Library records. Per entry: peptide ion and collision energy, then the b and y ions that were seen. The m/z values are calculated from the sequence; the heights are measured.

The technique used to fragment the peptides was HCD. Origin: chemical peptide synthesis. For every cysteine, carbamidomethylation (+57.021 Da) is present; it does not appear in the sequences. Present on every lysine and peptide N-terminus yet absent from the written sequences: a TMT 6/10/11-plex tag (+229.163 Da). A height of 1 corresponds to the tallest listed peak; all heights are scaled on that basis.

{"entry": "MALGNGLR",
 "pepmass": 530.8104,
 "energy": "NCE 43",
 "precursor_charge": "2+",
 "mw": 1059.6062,
 "m_z": [175.1190, 288.2030, 345.2245, 361.2107, 432.2478, 459.2674, 516.2889, 545.3318, 602.3533, 629.3729, 700.4100, 716.3962, 773.4177],
 "RelativeIntensity": [1.00, 0.05, 0.06, 0.38, 0.54, 0.04, 0.11, 0.30, 0.32, 0.09, 0.21, 0.20, 0.31],
 "annotation": ["y1", "y2", "y3", "b1", "b2", "y4", "y5", "b3", "b4", "y6", "y7", "b5", "b6"]}

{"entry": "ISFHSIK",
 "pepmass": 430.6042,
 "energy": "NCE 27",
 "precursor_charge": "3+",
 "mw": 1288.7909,
 "m_z": [357.2290, 357.7104, 376.2757, 401.2265, 430.2863, 457.7685, 474.2792, 489.3598, 576.3918, 713.4507, 714.4136, 801.4457],
 "RelativeIntensity": [0.19, 0.40, 0.53, 0.47, 0.40, 0.05, 0.02, 0.47, 1.00, 0.03, 0.05, 0.01],
 "annotation": ["y4++", "b4++", "y1", "b5++", "b2", "b6++", "y6++", "y2", "y3", "y4", "b4", "b5"]}

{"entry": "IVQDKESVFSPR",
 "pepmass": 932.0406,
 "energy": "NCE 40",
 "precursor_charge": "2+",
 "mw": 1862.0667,
 "m_z": [175.1190, 272.1717, 343.2543, 359.2037, 442.3227, 506.2722, 570.3813, 586.3580, 589.8402, 605.3406, 629.8740, 647.3536, 679.4082, 685.4082, 692.3726, 711.3829, 752.9424, 796.4584, 821.4152, 1171.7087, 1178.6731, 1293.7001],
 "RelativeIntensity": [0.28, 0.38, 1.00, 0.17, 0.38, 0.20, 0.16, 0.11, 0.46, 0.15, 0.27, 0.08, 0.29, 0.50, 0.58, 0.07, 0.17, 0.09, 0.10, 0.10, 0.49, 0.08],
 "annotation": ["y1", "y2", "b1", "y3", "b2", "y4", "b3", "b6++", "y8++", "y5", "b7++", "y9++", "b8++", "b4", "y6", "y10++", "b9++", "b10++", "y7", "b6", "y8", "y9"]}

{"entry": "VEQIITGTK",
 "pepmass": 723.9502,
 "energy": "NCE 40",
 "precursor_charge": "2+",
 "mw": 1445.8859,
 "m_z": [329.2386, 376.2757, 431.2840, 458.2812, 477.3234, 534.3448, 586.3398, 635.3926, 699.4238, 748.4766, 812.5079, 861.5607, 913.5556, 970.5771, 989.6193, 1118.6619],
 "RelativeIntensity": [0.55, 0.39, 0.03, 0.70, 0.15, 0.40, 1.00, 0.47, 0.50, 0.31, 0.21, 0.09, 0.06, 0.03, 0.04, 0.06],
 "annotation": ["b1", "y1", "y6++", "b2", "y2", "y3", "b3", "y4", "b4", "y5", "b5", "y6", "b6", "b7", "y7", "y8"]}